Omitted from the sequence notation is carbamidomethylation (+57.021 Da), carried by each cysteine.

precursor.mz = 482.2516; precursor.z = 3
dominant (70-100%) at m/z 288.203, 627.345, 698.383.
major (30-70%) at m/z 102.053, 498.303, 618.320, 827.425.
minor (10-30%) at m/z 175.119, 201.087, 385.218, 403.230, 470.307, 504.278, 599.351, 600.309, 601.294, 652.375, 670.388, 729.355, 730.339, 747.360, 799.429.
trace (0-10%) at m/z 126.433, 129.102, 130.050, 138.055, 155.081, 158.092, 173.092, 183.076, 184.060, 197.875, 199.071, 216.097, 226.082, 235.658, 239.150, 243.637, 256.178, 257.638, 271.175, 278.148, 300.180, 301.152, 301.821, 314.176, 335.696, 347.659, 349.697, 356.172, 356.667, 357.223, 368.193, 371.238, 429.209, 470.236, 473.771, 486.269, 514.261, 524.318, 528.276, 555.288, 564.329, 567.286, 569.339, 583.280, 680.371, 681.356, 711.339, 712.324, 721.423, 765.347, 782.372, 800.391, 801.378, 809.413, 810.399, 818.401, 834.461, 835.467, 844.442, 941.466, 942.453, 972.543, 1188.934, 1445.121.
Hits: {"VRELEAENTDLR": "99%"}
PTMs: none
Calculated mass: 1443.7318 Da
Error: +0.8 ppm
Backbone bonds with an ion: 10 of 11
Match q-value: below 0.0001
Species: Sordaria macrospora
Precursor neutral mass: 1443.733 Da
Ion assignments: 627.345 b5, 288.203 y2, 698.383 b6, 618.320 y5, 102.053 imm(E), 498.303 b4, 827.425 b7, 601.294 y5-NH3, 600.309 y5-H2O, 403.230 y3, 504.278 y4, 385.218 b3, 599.351 a5, 175.119 y1, 670.388 a6, 747.360 y6, 201.087 internal EA, 729.355 y6-H2O, 470.307 a4, 799.429 a7, 730.339 y6-NH3, 818.401 y7, 801.378 y7-NH3, 941.466 b8, 239.150 b2-NH3, 173.092 internal EA-CO, 680.371 b6-H2O, 314.176 b5 2+, 271.175 y2-NH3, 256.178 b2, 528.276 internal RELE, 800.391 y7-H2O, 357.223 a3, 216.097 internal NT, 158.092 y1-NH3, 183.076 internal EA-H2O, 349.697 b6 2+, 301.152 y5-NH3 2+, 368.193 b3-NH3, 486.269 y4-H2O, 810.399 b7-NH3, 681.356 b6-NH3, 243.637 y4-H2O 2+, 809.413 b7-H2O

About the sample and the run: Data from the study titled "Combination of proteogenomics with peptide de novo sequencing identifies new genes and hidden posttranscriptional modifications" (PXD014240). Sample organism: Sordaria macrospora. Protease used: trypsin.